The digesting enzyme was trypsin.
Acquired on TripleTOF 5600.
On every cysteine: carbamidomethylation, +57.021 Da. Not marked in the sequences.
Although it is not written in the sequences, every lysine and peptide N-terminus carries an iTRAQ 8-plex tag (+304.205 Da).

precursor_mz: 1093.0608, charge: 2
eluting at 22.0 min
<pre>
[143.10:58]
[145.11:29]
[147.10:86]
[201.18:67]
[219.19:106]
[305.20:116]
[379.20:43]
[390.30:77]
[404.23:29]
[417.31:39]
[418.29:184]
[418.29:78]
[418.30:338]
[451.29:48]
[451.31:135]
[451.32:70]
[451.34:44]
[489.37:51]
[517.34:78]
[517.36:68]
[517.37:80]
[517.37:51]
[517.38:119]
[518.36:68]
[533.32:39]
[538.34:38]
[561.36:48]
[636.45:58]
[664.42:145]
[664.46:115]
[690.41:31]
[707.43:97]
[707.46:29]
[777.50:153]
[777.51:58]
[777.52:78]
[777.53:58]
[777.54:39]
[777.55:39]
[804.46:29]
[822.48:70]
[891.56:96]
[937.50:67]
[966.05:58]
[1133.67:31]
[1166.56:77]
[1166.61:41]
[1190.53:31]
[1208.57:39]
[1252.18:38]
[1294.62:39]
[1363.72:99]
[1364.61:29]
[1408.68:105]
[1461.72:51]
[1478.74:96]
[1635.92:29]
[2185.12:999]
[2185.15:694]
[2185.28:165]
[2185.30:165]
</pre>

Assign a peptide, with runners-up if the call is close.
IVFINQGGDDDQQK
Reliability: 99%

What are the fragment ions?
390.30 a1; 418.29 b1; 451.32 y1; 489.37 a2; 517.37 b2; 636.45 a3; 690.41 y3-NH3; 707.43 y3; 777.52 b4; 804.46 y4-H2O; 891.56 b5; 937.50 y5; 1133.67 b8; 1166.56 y8; 1294.62 y9; 1363.72 b10; 1408.68 y10; 1461.72 b11-NH3; 1478.74 b11

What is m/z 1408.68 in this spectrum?
Assignment for m/z 1408.68: y10, i.e. the last 10 residues (NQGGDDDQQK), charge 1+.